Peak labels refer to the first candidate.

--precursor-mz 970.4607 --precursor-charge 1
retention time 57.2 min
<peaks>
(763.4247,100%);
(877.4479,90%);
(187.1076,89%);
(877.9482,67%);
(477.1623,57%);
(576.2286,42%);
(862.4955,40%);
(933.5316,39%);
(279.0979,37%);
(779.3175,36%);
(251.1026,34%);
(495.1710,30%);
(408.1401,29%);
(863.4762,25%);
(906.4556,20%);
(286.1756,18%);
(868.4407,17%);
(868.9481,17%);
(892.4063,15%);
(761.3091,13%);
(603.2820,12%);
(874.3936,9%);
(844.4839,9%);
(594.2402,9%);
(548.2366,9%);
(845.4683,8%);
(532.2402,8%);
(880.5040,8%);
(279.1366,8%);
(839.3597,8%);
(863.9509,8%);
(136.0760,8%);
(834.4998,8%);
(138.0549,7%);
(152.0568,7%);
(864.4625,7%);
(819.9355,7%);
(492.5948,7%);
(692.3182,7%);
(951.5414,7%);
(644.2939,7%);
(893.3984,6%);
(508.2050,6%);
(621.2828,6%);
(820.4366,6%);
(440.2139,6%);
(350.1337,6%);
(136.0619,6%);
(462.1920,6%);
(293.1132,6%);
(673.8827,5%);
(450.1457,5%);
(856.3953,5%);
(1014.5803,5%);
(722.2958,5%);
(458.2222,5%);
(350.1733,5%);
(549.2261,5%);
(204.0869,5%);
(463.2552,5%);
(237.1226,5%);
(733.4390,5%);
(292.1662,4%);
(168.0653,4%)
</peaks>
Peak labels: 906.4556 = precursor-CH4SO | 286.1756 = y3-CH4SO | 603.2820 = b6-H2O | 279.1366 = y2 | 839.3597 = b8 | 136.0760 = immonium Y | 692.3182 = b7 | 508.2050 = b5 | 621.2828 = b6 | 350.1337 = b3 | 350.1733 = y3 | 463.2552 = y4
Best candidate: AYDASLAM[Oxidation]L (good)
PTMs: oxidation on M8; Formula: C42H67N9O15S; Error: +5.9 ppm; Bond coverage: 5 of 8; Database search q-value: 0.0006; Source protein: Translation initiation factor eIF2B subunit gamma (EIF2B3, Q9NR50); Taxon: Homo sapiens; Stretches of unproven order: A1-D3, A4-S5

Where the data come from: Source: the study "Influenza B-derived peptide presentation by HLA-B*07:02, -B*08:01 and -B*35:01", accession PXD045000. organism=Homo sapiens. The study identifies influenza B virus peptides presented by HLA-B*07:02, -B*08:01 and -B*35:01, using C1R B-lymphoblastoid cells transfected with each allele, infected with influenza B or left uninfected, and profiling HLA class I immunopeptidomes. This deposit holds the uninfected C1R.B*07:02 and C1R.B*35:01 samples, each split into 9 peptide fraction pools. Recorded for this sample: strain: C1R.B*35:01; material: B-lymphoblastoid cells; genotype: transfected with HLA-B*35:01; treatment: uninfected; extract: HLA class I peptides immunopurified with W6/32 antibody; fraction: pool 5. No protease was used to prepare these peptides. Source instrument: Q Exactive.